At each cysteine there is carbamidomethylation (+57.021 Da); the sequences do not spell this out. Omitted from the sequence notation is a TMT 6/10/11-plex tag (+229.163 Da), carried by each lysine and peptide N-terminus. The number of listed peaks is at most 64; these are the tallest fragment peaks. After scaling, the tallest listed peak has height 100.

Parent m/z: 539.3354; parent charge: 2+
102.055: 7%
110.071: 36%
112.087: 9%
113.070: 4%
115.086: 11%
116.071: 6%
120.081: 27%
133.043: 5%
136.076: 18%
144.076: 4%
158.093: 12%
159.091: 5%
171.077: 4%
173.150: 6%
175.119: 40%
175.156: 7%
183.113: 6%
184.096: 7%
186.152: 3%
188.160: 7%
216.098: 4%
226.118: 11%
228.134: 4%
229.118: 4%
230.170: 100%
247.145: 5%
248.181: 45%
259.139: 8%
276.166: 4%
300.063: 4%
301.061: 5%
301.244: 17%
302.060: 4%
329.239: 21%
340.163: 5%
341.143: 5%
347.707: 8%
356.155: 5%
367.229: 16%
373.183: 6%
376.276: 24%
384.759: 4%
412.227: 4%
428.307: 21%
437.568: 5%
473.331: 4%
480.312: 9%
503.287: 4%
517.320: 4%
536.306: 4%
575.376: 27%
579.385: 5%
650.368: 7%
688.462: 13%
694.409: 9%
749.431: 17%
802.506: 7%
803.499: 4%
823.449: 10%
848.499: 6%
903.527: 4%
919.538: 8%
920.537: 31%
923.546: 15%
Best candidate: VVFLNTR
ID confidence: 99%
Formula: C47[13C]4H85N12[15N]O12; Calculated monoisotopic mass: 1076.6545 Da; Backbone bonds with an ion: 6 of 6; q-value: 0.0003; Protein: Carboxypeptidase N subunit 2 (CPN2, A6QP30); Position in protein: 78-84; Observed mass: 1076.656 Da; Residues the ladder does not order: none
Fragment assignments:
ion	m/z
Imm-R-NH3	112.09
Imm-F	120.08
y_1-NH3	158.09
y_1	175.12
intact tag	230.17
y_2-NH3	259.14
y_2	276.17
a_1	301.24
b_1	329.24
y_3-NH3	373.18
b_2	428.31
y_4	503.29
b_3	575.38
y_5	650.37
b_4	688.46
y_6	749.43
b_5	802.51

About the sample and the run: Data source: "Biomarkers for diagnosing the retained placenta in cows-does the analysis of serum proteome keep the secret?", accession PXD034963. The sample was obtained from Bos taurus. Sample conditions: material: serum; time: 12-24 h after calving; mixed groups: retained placenta and physiologic puerperium samples plus pooled internal standard. The digesting enzyme was trypsin. Mass spectrometer: Q Exactive.